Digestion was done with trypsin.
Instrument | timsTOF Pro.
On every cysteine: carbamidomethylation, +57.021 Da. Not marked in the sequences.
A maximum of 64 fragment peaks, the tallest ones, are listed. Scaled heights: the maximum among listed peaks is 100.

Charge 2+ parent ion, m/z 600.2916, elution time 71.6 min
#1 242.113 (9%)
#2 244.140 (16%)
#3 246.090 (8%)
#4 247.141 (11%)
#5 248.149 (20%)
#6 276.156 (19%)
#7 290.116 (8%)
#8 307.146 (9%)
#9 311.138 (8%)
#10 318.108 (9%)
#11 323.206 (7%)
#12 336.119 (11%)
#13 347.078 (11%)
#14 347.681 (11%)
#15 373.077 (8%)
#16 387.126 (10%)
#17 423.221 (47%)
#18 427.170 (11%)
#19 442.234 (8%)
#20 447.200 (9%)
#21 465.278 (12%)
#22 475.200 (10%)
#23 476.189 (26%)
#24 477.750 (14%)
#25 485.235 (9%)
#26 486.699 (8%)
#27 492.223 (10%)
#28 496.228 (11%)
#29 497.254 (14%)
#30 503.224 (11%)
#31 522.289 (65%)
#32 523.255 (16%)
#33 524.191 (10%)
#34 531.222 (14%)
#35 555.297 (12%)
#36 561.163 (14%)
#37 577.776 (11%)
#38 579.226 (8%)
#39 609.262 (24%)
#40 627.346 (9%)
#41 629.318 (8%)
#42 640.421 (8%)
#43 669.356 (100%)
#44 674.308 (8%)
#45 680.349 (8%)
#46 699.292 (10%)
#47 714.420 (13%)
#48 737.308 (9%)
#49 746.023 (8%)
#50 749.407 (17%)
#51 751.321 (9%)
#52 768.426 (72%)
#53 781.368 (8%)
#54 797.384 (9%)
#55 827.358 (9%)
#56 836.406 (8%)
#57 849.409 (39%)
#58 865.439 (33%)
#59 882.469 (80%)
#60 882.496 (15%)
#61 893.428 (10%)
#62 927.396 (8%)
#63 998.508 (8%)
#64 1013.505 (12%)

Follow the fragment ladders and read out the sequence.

At charge 2+, a precursor m/z of 600.2916 gives a neutral mass of 1198.569 Da.

In the y series, reading runs from the C-terminus and begins at water plus a proton (19.018):
y2 276.156: +257.138 = possibly E + K, or R + T
y3 423.221: +147.065 = F
y4 522.289: +99.068 = V
y5 669.356: +147.067 = F
y6 768.426: +99.070 = V
y7 882.469: +114.043 = N
y8 1013.505: +131.036 = M
MH+ - last y ion: 186.07 = possibly W, or A + D, or E + G

b series | from N-terminus | start H+ (1.007):
b 318.108: +317.101 = possibly M + W
b 531.222: +213.114 = possibly G + R, or N + V

Putting the steps together: <186.07>MNVFVF<257.138>. This is not a full sequence.

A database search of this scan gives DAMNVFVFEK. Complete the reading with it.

Gap 186.07 -> DA (186.064)
Gap 257.138 -> EK (257.138)
Calculated mass 1198.569 Da; observed 1198.569 Da.

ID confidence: 99%
Peak identities:
246.090	int MN
247.141	int VF
276.156	y2
290.116	a3
318.108	b3
423.221	y3
492.223	int MNVF
503.224	a5
522.289	y4
523.255	int FVFE
531.222	b5
669.356	y5
768.426	y6
865.439	y7-NH3
882.469	y7
1013.505	y8